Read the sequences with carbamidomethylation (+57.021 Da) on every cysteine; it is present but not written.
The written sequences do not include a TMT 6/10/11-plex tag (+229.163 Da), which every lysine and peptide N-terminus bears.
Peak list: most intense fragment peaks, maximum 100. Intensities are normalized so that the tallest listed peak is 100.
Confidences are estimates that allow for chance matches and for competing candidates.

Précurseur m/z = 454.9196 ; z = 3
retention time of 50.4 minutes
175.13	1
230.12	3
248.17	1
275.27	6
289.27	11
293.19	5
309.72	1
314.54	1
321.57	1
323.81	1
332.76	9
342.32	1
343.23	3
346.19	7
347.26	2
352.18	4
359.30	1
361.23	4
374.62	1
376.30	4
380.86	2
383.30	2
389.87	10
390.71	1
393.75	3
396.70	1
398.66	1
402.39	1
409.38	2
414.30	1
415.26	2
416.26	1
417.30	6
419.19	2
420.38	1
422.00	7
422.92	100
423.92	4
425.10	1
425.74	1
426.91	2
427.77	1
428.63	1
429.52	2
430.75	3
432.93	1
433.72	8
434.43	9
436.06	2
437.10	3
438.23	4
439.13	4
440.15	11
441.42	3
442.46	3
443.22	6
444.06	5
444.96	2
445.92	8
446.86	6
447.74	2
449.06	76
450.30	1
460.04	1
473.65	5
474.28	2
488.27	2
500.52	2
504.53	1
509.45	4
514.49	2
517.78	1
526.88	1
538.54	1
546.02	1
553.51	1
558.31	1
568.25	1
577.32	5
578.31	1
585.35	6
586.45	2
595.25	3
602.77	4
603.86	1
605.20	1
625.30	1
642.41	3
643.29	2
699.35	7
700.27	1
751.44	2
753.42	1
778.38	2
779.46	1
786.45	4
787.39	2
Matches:
1) LPHSGGPAAGGGR (prob. 99%)
Elemental formula: C55[13C]4H96N19[15N]O17
Monoisotopic mass: 1361.7367 Da
Explained intensity: 40%
Cleavages seen: 10 of 12
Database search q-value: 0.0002
Protein's organism: Homo sapiens
Observed mass: 1361.737 Da
Residues the ladder does not order: G11-R13
Marked peaks:
289.27 → y3
346.19 → y4
417.30 → y5
488.27 → y6
585.35 → y7
293.19 → y7²⁺
642.41 → y8
699.35 → y9
786.45 → y10
393.75 → y10²⁺
343.23 → b1
440.15 → b2
577.32 → b3
332.76 → b4²⁺
778.38 → b6
389.87 → b6²⁺
509.45 → b9²⁺
449.06 → precursor-H2O³⁺
578.31 → b3 M+1
586.45 → y7 M+1
643.29 → y8 M+1
700.27 → y9 M+1
779.46 → b6 M+1
787.39 → y10 M+1

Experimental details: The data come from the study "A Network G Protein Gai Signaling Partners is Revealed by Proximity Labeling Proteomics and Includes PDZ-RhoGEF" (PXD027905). The sample material stems from Homo sapiens. The digest was prepared with trypsin. Spectra were recorded on Orbitrap Fusion using CID fragmentation. Fragments were measured at unit resolution, so match them within 0.5 m/z.